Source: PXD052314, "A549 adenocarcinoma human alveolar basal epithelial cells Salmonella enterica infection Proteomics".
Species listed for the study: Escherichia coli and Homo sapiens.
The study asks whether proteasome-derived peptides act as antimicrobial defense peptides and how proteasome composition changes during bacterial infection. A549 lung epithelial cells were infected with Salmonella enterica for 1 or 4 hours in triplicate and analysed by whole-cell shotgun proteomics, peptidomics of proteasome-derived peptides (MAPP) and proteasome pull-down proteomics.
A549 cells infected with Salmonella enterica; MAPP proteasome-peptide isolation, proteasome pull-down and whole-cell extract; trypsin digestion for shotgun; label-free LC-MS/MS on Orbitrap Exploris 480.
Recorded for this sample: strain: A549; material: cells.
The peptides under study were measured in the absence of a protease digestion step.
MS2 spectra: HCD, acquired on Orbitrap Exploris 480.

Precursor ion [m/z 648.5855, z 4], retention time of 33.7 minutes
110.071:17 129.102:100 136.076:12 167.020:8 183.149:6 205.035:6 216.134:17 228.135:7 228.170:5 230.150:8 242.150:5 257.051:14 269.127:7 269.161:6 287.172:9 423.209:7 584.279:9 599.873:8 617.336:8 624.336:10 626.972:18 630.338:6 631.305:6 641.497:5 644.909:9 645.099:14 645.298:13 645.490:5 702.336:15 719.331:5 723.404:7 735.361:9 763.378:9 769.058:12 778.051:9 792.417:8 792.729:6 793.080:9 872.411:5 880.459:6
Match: SKAPDGYIVKSQHSGNAQVTQTKF - 0.90
PTMs: none
Calculated mass: 2590.3140 Da
Error: -0.4 ppm
Explained intensity: 24%
Bonds covered: 6 of 23
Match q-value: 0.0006
Taxon: Homo sapiens
Observed mass: 2590.313 Da
Stretches of unproven order: S1-K2, P4-Y7, V9-Q18, T20-F24
Assigned peaks:
ion	m/z
immonium H	110.071
immonium Y	136.076
b2	216.134
b3-H2O	269.161
b3	287.172
y5	624.336
b7	719.331
y6	723.404
y21³⁺	769.058
y22³⁺	792.729
y16²⁺	880.459